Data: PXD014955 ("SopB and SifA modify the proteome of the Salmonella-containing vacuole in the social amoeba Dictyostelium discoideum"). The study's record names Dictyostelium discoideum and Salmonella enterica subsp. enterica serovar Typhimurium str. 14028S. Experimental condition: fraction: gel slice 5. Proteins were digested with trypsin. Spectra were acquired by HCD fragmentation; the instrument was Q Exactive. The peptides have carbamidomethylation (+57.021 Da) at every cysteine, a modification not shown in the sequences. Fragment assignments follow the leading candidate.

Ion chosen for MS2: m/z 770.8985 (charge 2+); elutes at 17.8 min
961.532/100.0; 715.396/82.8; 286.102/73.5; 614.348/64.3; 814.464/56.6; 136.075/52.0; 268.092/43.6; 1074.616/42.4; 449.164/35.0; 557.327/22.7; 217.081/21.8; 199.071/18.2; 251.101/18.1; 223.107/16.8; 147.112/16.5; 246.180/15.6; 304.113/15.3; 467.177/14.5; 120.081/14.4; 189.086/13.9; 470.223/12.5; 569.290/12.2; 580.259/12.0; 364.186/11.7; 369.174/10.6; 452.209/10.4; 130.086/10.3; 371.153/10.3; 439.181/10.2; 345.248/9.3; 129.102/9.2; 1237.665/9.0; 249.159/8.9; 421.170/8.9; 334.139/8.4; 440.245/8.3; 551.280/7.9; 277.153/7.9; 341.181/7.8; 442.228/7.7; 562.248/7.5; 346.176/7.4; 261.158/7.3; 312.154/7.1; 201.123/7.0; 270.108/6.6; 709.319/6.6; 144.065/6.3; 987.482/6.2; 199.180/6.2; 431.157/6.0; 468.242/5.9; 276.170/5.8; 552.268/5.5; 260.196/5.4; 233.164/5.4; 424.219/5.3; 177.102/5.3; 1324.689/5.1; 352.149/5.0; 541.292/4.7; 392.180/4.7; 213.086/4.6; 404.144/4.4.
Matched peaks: y1 +K = 147.112; y2 +V = 246.180; y3 +V = 345.248; y5 +PD = 557.327; y6 +G = 614.348; y7 +T = 715.396; y8 +V = 814.464; y9 +F = 961.532; y10 +L = 1074.616; b2 +DT = 217.081; b3 +S = 304.113; b4 +Y = 467.177; b5 +L = 580.259; y1-H2O = 129.102; y1-NH3 = 130.086; b2-H2O = 199.071; b3-H2O = 286.102; b4-H2O = 449.164; b5-H2O = 562.248; b6-H2O = 709.319; a2 = 189.086; a4 = 439.181; a5 = 552.268; int. VT = 201.123; int. PD = 213.086; int. SY-CO = 223.107; int. LF-CO = 233.164; int. YL-CO = 249.159; int. SY = 251.101; int. LF = 261.158; int. GPD = 270.108; int. YL = 277.153; int. PDV = 312.154; int. TSY-H2O = 334.139; int. SYL-H2O = 346.176; int. TSY = 352.149; int. SYL = 364.186; int. GPDV = 369.174; int. TGPD = 371.153; int. YLF = 424.219; Imm-F = 120.081; Imm-Y = 136.075
Peptide call: DTSYLFVTGPDVVK
Match probability: 0.99
Molecular formula: C71H109N15O23 | Theoretical neutral mass: 1539.7821 Da | Precursor error: +0.2 ppm | Backbone bonds with an ion: 11 of 13 | From protein: Propionyl-CoA carboxylase beta chain, mitochondrial (pccB, Q8T131) | Protein positions: 234-247 | Species: Dictyostelium discoideum | Neutral mass: 1539.782 Da | Stretches of unproven order: D1-T2, P10-D11